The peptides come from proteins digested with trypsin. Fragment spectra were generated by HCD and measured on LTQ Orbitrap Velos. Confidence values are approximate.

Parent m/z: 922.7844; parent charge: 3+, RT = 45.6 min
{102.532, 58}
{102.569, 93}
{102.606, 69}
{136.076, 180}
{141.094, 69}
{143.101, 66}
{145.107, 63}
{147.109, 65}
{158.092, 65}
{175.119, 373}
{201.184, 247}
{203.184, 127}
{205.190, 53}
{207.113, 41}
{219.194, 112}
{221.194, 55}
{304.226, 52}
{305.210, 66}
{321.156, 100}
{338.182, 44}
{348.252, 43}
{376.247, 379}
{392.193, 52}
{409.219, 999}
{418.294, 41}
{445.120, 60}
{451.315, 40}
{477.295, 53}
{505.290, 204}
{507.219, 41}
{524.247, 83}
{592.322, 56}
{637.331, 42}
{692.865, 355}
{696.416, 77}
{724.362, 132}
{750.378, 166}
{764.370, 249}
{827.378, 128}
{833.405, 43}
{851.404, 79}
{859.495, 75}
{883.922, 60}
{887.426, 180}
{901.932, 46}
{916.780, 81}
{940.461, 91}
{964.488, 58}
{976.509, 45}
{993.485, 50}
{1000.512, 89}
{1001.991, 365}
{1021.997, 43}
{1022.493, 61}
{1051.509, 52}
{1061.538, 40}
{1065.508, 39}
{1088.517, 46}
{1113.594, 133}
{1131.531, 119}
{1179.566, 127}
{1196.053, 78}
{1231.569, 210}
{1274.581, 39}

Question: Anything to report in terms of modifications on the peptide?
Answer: Yes. Reportable: an iTRAQ 8-plex tag on the N-terminus.

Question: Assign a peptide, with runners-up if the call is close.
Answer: (+304.21)-AESGDSLSSEDRDLLYSIDAYR
Assignment confidence: 99%

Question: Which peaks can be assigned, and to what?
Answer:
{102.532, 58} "?"
{102.569, 93} "?"
{102.606, 69} "?"
{136.076, 180} "immonium Y"
{141.094, 69} "?"
{143.101, 66} "?"
{145.107, 63} "?"
{147.109, 65} "?"
{158.092, 65} "y1-NH3"
{175.119, 373} "y1"
{201.184, 247} "?"
{203.184, 127} "?"
{205.190, 53} "?"
{207.113, 41} "?"
{219.194, 112} "?"
{221.194, 55} "?"
{304.226, 52} "?"
{305.210, 66} "tag ion"
{321.156, 100} "y2-NH3"
{338.182, 44} "y2"
{348.252, 43} "a1"
{376.247, 379} "b1"
{392.193, 52} "y3-NH3"
{409.219, 999} "y3"
{418.294, 41} "?"
{445.120, 60} "?"
{451.315, 40} "?"
{477.295, 53} "a2"
{505.290, 204} "b2"
{507.219, 41} "y4-NH3"
{524.247, 83} "y4"
{592.322, 56} "b3"
{637.331, 42} "y5"
{692.865, 355} "y11 2+"
{696.416, 77} "?"
{724.362, 132} "y6"
{750.378, 166} "y12 2+"
{764.370, 249} "b5"
{827.378, 128} "b13 2+"
{833.405, 43} "?"
{851.404, 79} "b6"
{859.495, 75} "?"
{883.922, 60} "b14 2+"
{887.426, 180} "y7"
{901.932, 46} "y15 2+"
{916.780, 81} "p-H2O 3+"
{940.461, 91} "b15 2+"
{964.488, 58} "b7"
{976.509, 45} "?"
{993.485, 50} "y17-NH3 2+"
{1000.512, 89} "y8"
{1001.991, 365} "y17 2+"
{1021.997, 43} "b16 2+"
{1022.493, 61} "b16 2+ iso1"
{1051.509, 52} "?"
{1061.538, 40} "?"
{1065.508, 39} "b17 2+"
{1088.517, 46} "?"
{1113.594, 133} "y9"
{1131.531, 119} "y20 2+"
{1179.566, 127} "b19 2+"
{1196.053, 78} "y21 2+"
{1231.569, 210} "?"
{1274.581, 39} "?"

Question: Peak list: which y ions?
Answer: y1, y2, y3, y4, y5, y6, y7, y8, y9, y11, y12, y15, y17, y20 and y21.

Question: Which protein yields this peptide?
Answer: Anillin, actin binding protein (Anln, A0A8I6AE50, Rattus norvegicus), residues 646 to 667; the same sequence is also encoded elsewhere (other genes: 2).